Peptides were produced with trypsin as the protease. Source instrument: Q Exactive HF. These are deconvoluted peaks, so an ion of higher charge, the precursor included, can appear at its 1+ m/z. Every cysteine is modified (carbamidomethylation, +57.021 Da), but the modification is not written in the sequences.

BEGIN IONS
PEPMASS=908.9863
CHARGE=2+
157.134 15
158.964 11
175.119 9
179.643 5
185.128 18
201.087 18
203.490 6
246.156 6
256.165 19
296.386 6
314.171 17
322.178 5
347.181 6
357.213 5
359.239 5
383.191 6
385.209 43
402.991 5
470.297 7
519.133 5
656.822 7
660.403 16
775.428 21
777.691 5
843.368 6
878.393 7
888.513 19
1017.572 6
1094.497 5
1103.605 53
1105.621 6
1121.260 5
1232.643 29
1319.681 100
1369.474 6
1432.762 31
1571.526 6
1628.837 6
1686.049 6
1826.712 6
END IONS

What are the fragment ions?
y1 +R 175.119; y2 +A 246.156; y3 +L 359.239; y6 +TSL 660.403; y7 +D 775.428; y8 +I 888.513; y10 +SQ 1103.605; y11 +E 1232.643; y12 +S 1319.681; y13 +I 1432.762; b2 +AL 185.128; b3 +A 256.165; b4 +E 385.209; a2 157.134; a4 357.213; internal AE 201.087; internal LAE 314.171

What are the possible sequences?
ALAEISESQIDTSLLAR - 0.99

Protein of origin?
Putative Uncharacterized membrane-associated protein (NVIE_015120, A0A060HRC9), residues 417 to 433.

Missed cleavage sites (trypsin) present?
No missed cleavages.